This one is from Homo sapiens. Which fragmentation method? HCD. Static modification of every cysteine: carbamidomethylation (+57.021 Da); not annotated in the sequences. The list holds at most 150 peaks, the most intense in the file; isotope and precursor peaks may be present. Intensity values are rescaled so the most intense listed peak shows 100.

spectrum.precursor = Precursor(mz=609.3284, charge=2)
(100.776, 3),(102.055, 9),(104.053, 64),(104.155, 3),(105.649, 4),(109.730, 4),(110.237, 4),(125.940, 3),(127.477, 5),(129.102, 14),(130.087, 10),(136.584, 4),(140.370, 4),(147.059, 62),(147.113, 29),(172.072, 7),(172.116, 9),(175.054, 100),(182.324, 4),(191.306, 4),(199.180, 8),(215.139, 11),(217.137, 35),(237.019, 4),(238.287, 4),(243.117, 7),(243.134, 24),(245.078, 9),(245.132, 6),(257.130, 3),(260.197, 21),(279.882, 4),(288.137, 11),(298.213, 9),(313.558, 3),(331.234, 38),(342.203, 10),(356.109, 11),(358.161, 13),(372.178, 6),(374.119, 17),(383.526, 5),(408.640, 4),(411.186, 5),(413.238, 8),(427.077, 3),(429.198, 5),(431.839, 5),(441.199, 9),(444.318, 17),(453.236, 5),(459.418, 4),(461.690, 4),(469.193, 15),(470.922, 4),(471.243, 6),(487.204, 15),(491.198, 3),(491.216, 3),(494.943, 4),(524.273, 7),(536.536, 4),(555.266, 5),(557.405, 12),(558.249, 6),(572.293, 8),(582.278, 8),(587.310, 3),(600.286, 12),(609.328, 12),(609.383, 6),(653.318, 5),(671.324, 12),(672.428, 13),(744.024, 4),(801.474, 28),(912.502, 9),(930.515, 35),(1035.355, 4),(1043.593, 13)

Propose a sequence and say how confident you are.
(+43.01)-MLEEDLLALK, confident

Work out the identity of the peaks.
immonium E (102.055), immonium M (104.053), y1-18 (129.102), y1-17 (130.087), a1 (147.059), y1 (147.113), b1 (175.054), int LE-28 (215.139), int LE (243.134), int ED (245.078), y2 (260.197), b2 (288.137), int LLA (298.213), y3 (331.234), int DLL (342.203), int EED-18 (356.109), int EDL (358.161), int LEE (372.178), int EED (374.119), int DLLA (413.238), y4 (444.318), int EDLL (471.243), int LEED (487.204), y5 (557.405), parent^2 (609.328), y6 (672.428), y7 (801.474), y8-18 (912.502), y8 (930.515), y9 (1043.593)

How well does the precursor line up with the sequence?
The error is +4.0 ppm, given a calculated m/z of 609.3259.

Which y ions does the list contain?
y1, y2, y3, y4, y5, y6, y7, y8 and y9.

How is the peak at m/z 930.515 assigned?
Peak m/z 930.515 -> y8: the last 8 residues (EEDLLALK), charge 1+.